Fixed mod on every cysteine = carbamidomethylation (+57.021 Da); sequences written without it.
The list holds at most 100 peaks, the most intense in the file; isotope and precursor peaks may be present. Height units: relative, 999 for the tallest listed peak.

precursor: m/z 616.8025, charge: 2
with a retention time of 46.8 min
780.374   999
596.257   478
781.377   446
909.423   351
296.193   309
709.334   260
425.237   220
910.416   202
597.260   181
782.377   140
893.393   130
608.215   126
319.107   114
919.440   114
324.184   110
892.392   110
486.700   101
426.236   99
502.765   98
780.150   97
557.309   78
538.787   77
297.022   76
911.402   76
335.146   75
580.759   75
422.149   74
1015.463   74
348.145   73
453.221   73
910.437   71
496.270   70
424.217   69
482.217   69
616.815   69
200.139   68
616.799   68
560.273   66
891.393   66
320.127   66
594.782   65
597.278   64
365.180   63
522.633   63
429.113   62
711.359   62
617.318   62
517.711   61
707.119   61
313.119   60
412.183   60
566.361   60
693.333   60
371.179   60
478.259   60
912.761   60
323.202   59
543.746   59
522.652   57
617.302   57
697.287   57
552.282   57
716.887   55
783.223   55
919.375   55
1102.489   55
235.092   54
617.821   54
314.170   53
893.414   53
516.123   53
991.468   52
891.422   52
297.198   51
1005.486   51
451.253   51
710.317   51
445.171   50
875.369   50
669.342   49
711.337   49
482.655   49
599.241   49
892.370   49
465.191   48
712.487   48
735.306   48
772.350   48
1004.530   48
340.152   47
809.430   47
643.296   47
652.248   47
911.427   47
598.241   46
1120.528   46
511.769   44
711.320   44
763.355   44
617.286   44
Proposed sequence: LN(-17.03)LEAINFCR (more likely than not, 70%); something else (less likely, 30%)
Measured neutral mass: 1231.590 Da
Ions assigned:
- a3+, 296.193
- a3+ 13C, 297.198
- int. LEA, 314.170
- b3+, 324.184
- y2+, 335.146
- int. NFC, 422.149
- y3-NH3+, 465.191
- y3+, 482.217
- y9++, 560.273
- y4+, 596.257
- y4+ 13C, 597.260
- y5+, 709.334
- y6-NH3+, 763.355
- y6+, 780.374
- y6+ 13C, 781.377
- y6+ 13C2, 782.377
- y7-H2O+, 891.422
- y7-NH3+, 892.392
- y7+, 909.423
- y8-NH3+, 1005.486
- y9-NH3+, 1102.489

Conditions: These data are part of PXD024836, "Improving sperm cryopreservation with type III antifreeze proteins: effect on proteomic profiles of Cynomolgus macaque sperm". Conditions of this sample: organism: Macaca fascicularis; material: sperm. The protease used was trypsin. The instrument in this experiment was timsTOF Pro.